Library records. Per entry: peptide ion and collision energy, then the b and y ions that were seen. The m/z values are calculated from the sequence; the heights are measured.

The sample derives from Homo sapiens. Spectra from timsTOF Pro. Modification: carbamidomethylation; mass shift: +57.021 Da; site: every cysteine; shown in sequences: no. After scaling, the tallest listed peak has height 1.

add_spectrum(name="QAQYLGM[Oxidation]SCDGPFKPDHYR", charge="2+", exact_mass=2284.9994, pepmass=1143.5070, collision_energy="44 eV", ms2=[(475.241,0.429,"y3"),(661.330,1.000,"b6"),(687.321,0.724,"y5"),(895.398,0.179,"b8"),(1059.537,0.897,"y8"),(1116.558,0.295,"y9")])

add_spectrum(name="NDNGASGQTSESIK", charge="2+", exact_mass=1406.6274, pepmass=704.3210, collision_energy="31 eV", ms2=[(344.120,0.092,"b3"),(347.229,1.000,"y3"),(401.142,0.895,"b4"),(472.179,0.401,"b5"),(563.304,0.599,"y5"),(616.232,0.465,"b7"),(664.351,0.416,"y6"),(744.291,0.599,"b8"),(792.410,0.444,"y7"),(849.431,0.127,"y8"),(932.370,0.070,"b10"),(936.463,0.732,"y9"),(1007.500,0.232,"y10"),(1064.522,0.655,"y11"),(1178.565,0.416,"y12")])

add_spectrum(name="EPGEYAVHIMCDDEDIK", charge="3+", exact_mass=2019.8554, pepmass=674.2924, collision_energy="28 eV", ms2=[(260.197,0.427,"y2"),(284.124,1.000,"b3"),(442.201,0.539,"b8 2+"),(513.199,0.853,"y8 2+"),(564.263,0.657,"b10 2+"),(619.293,0.573,"y5"),(638.271,0.665,"y10 2+"),(647.267,0.503,"b6"),(687.805,0.602,"y11 2+"),(723.324,0.741,"y12 2+"),(734.320,0.818,"y6"),(804.855,0.881,"y13 2+"),(894.351,0.608,"y7"),(897.887,0.686,"y15 2+"),(1025.391,0.406,"y8")])

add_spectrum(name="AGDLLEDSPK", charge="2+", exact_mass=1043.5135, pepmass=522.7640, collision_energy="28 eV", ms2=[(244.093,0.319,"b3"),(244.166,0.442,"y2"),(331.198,0.347,"y3"),(446.225,0.396,"y4"),(470.261,0.333,"b5"),(575.267,0.972,"y5"),(688.351,1.000,"y6"),(801.435,0.235,"y7"),(916.462,0.821,"y8"),(973.484,0.235,"y9")])

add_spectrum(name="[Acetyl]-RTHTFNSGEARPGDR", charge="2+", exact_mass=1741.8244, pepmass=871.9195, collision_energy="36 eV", ms2=[(347.167,0.794,"y3"),(600.321,0.447,"y5"),(671.358,0.420,"y6"),(800.401,0.794,"y7"),(944.454,0.098,"y9"),(1072.481,0.696,"b9"),(1143.518,1.000,"b10")])